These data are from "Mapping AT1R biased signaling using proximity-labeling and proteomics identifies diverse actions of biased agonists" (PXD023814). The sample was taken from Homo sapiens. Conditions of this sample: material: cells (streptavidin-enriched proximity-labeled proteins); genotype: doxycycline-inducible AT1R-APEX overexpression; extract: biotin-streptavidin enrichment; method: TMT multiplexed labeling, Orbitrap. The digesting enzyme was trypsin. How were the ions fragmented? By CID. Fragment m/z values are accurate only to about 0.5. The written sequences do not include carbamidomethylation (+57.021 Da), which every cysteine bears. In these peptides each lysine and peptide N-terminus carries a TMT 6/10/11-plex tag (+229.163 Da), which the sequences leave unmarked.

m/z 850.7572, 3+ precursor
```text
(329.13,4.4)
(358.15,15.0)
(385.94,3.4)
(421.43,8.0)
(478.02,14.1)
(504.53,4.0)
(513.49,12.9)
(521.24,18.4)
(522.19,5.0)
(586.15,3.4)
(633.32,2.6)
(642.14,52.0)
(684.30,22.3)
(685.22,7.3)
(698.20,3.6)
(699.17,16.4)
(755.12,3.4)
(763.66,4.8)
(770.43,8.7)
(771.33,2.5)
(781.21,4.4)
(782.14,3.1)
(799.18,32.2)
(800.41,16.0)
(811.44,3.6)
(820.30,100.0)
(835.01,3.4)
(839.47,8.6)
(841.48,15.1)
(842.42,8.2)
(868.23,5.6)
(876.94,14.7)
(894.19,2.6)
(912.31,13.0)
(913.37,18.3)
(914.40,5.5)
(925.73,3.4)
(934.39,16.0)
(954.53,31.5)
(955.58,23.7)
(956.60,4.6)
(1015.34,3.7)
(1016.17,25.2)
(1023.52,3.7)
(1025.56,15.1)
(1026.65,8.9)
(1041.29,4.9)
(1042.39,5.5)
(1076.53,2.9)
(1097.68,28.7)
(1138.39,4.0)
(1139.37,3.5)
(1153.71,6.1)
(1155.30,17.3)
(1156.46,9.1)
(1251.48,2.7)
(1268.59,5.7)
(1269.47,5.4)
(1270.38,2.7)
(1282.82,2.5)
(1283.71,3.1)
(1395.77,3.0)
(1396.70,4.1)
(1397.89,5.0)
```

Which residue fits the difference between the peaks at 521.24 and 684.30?
gap=163.06; residue=tyrosine (Y); residue mass=163.06

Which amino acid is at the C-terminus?
Histidine, written H.

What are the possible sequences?
VEQIAAIAQELNELDYYDSH (very high)

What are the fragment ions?
820.30 b13++
642.14 b10++
799.18 y6
954.53 b7
955.58 b7 iso1
684.30 y5
521.24 y4
1155.30 y9
699.17 y11++ or b4
934.39 b15++
841.48 b6
1025.56 b8
358.15 y3
876.94 b14++
478.02 b7++
912.31 y7
513.49 b8++
1156.46 y9 iso1
1026.65 b8 iso1
770.43 b5
842.42 b6 iso1
421.43 b6++
685.22 y5 iso1
1153.71 b9
1268.59 y10
1269.47 y10 iso1
522.19 y4 iso1
1041.29 y8
329.13 b1
781.21 y6-H2O
1138.39 y9-NH3
1139.37 y9-NH3 iso1
586.15 b3
1395.77 b11
1251.48 y10-NH3
1282.82 b10
771.33 b5 iso1

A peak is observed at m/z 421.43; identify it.
Assignment for m/z 421.43: b6++, i.e. the first 6 residues (VEQIAA), charge 2+.

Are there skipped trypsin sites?
Zero missed sites.

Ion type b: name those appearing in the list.
b1, b3, b5, b6, b7, b8, b9, b10, b11, b13, b14 and b15.

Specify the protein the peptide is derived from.
Alpha-actinin-4 (ACTN4, O43707), residues 470 to 489.